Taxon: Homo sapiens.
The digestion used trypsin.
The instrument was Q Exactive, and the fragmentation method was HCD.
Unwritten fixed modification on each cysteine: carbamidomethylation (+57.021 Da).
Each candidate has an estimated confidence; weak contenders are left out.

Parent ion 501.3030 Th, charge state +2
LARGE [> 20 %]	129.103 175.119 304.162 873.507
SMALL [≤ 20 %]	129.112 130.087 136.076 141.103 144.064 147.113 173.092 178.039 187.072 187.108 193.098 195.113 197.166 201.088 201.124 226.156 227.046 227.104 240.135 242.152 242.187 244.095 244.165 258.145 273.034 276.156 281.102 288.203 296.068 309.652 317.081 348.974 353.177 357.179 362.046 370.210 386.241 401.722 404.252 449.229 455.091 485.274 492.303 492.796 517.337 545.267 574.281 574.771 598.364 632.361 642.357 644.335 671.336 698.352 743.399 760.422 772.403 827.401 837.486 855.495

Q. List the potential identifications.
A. KLQDIKEK (99%)

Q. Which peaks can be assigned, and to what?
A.
129.103	y1-H2O
130.087	y1-NH3
147.113	y1
242.187	b2
258.145	y2-H2O
276.156	y2
357.179	internal LQD
386.241	y3-H2O
404.252	y3
485.274	b4
492.303	prec-H2O^2
492.796	prec-NH3^2
517.337	y4
598.364	b5
632.361	y5
743.399	y6-NH3
760.422	y6
837.486	b7-H2O
855.495	b7
873.507	y7

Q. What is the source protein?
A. Single-pass membrane and coiled-coil domain-containing protein 3 (SMCO3, A2RU48), residues 98 to 105.

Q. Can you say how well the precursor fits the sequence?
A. We calculate m/z 501.3031, so the error is -0.2 ppm.

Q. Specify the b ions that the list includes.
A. b2, b4, b5 and b7.

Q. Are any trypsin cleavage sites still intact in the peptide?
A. Number missed: 2, directly after K1 and K6.